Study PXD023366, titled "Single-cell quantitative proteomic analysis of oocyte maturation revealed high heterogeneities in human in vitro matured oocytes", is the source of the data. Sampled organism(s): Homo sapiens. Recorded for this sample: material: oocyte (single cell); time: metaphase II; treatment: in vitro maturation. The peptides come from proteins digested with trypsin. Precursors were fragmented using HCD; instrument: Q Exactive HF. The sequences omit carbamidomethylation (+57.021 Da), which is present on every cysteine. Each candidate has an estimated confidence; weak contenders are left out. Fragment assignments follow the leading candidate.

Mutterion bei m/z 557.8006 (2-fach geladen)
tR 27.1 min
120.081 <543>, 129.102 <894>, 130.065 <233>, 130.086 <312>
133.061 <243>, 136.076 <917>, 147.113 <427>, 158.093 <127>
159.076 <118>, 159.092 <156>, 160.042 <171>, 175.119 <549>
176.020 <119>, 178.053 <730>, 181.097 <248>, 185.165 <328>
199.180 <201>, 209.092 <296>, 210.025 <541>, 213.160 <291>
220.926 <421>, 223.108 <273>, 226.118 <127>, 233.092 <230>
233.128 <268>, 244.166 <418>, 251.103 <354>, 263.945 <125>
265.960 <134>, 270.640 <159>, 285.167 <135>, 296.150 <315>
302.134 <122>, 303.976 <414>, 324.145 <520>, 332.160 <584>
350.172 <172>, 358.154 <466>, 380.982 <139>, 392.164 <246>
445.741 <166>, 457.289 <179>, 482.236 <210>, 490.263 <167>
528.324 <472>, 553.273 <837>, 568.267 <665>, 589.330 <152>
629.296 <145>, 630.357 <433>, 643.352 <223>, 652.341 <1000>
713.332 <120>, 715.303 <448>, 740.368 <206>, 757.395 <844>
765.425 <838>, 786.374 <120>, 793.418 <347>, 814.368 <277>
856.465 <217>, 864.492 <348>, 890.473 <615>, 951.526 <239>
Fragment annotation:
136.076  Imm-Y
158.093  y1-NH3
175.119  y1
223.108  a2
233.092  b2-H2O
251.103  b2
332.160  b3-H2O
350.172  b3
482.236  y4
553.273  y5
652.341  y6
765.425  y7
864.492  y8
951.526  y9
ID: YSVLVASGYR
Chance of being right: 99%
Alternatives: n/a
Theoretical neutral mass: 1113.5819 Da; Bonds covered: 7 of 9; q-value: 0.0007; Source protein: Glycoprotein hormone alpha-2 (GPHA2, Q96T91); Species: Homo sapiens